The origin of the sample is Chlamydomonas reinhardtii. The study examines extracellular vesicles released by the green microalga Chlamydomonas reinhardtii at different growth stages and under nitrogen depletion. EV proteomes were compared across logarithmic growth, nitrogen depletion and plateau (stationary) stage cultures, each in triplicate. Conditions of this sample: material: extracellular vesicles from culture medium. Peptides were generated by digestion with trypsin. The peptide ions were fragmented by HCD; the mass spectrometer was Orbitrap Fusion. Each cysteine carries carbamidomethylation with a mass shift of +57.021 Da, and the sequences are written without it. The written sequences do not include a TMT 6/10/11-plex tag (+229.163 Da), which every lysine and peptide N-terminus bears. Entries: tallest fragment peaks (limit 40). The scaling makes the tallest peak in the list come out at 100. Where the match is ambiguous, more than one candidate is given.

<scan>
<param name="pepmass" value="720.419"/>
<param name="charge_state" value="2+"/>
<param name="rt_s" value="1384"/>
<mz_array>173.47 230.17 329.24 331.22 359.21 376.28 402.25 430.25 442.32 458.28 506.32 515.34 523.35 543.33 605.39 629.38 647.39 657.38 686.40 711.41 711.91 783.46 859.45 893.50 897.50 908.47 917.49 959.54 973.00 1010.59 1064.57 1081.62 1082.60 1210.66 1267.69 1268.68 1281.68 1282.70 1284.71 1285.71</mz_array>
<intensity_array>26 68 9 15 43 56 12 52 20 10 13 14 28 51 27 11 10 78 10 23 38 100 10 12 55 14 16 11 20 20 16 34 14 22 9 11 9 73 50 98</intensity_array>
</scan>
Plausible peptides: {"EAINPYFK": "firm, 99%"}
Modified residues: only the fixed ones
Molecular formula: C63[13C]8H108N12[15N]2O17
Calculated monoisotopic mass: 1438.8226 Da
Intensity explained: 61%
Bonds covered: 7 of 7
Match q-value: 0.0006
Measured neutral mass: 1438.823 Da
Residues the ladder does not order: none
Annotated peaks: 783.46: y(4) | 657.38: b(4) | 230.17: intact tag | 376.28: y(1) | 897.50: y(5) | 430.25: b(2) | 543.33: b(3) | 359.21: b(1) | 711.91: prec-NH3²⁺ | 1081.62: y(7) | 523.35: y(2) | 711.41: prec-H2O²⁺ | 1010.59: y(6) | 1064.57: b(7) | 917.49: b(6) | 331.22: a(1) | 515.34: a(3) | 506.32: y(2)-NH3 | 402.25: a(2) | 686.40: y(3)